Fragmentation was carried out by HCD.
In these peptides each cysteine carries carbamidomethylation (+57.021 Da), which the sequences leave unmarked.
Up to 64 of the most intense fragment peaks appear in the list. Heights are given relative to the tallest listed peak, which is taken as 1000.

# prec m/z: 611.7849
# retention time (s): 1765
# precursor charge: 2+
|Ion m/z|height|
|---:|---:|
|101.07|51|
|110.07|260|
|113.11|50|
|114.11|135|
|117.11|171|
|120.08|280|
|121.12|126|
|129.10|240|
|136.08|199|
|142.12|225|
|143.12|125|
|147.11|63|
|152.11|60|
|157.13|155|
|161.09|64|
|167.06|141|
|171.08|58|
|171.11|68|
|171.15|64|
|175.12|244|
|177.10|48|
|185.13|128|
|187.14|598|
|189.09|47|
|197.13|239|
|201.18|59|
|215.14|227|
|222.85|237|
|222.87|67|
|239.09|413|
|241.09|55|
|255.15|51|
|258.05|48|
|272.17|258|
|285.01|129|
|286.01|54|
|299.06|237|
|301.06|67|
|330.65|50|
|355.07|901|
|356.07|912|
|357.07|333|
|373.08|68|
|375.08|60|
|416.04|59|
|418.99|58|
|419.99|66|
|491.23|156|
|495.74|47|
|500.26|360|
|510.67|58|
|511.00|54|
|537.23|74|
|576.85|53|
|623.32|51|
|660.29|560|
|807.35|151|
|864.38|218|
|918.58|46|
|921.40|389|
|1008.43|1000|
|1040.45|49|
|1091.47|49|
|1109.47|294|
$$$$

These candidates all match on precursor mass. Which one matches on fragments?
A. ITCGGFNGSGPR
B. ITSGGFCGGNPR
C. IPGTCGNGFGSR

Option B, ITSGGFCGGNPR.

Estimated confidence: near certain, 99%
Fragment assignments: 120.08: imm F; 161.09: internal-TS-CO; 171.08: internal-TS-H2O; 175.12: y1; 187.14: a2; 189.09: internal-TS; 197.13: b2-H2O; 215.14: b2; 255.15: y2-NH3; 272.17: y2; 330.65: y6++; 500.26: y5; 660.29: y6; 807.35: y7; 864.38: y8; 921.40: y9; 1008.43: y10; 1091.47: y11-H2O; 1109.47: y11